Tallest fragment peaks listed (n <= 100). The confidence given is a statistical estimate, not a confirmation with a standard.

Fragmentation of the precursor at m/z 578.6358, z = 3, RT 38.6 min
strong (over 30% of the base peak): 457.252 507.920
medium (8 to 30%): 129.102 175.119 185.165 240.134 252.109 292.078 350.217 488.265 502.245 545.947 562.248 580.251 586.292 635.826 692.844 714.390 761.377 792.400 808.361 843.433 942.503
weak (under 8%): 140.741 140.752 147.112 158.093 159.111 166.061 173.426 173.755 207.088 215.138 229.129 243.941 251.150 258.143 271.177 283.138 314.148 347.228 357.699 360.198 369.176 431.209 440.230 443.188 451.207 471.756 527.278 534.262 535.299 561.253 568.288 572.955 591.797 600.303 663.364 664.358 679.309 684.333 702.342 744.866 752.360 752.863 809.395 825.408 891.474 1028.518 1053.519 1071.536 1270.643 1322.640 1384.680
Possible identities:
1. VLHNAQEVEKEPGQR	99%
Modifications: none | Theoretical neutral mass: 1732.8856 Da | Mass error: -0.0 ppm | Intensity explained: 75% | Cleavages seen: 12 of 14 | Protein: DNA ligase 3 (LIG3, P49916) | Location: 454-468 | Protein's organism: Homo sapiens | Precursor neutral mass: 1732.886 Da | Order not fixed by the main ion series: V1-L2, G13-Q14
Fragment annotation: 158.093 (y1-NH3), 175.119 (y1), 185.165 (a2), 229.129 (y4^2), 240.134 (internal EK-H2O), 251.150 (internal LH), 252.109 (internal HN), 258.143 (internal EK), 283.138 (internal PGQ), 314.148 (internal NAQ), 350.217 (b3), 357.699 (y6^2), 360.198 (y3), 440.230 (y4-NH3), 443.188 (internal NAQE), 451.207 (internal HNAQ), 457.252 (y4), 471.756 (y8^2), 502.245 (b9-NH3^2), 507.920 (y13^3), 527.278 (y9-H2O^2), 535.299 (b5), 568.288 (y5-H2O), 572.955 (prec-NH3^3), 586.292 (y5), 591.797 (y10-NH3^2), 600.303 (y10^2), 635.826 (y11^2), 663.364 (b6), 684.333 (y12-NH3^2), 692.844 (y12^2), 714.390 (y6), 752.360 (y13-H2O^2), 752.863 (y13-NH3^2), 761.377 (y13^2), 792.400 (b7), 809.395 (y14-NH3^2), 843.433 (y7), 891.474 (b8), 942.503 (y8), 1053.519 (y9-H2O), 1071.536 (y9), 1270.643 (y11), 1384.680 (y12)

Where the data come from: Biological source: Homo sapiens. Sample conditions: strain: HEK293T; material: cells; genotype: 3x-FLAG-viperin overexpression; treatment: anti-FLAG pull-down; extract: anti-FLAG immunoprecipitation. Cleavage enzyme: trypsin. The fragmentation method was HCD, and the measurements were made on Orbitrap Fusion.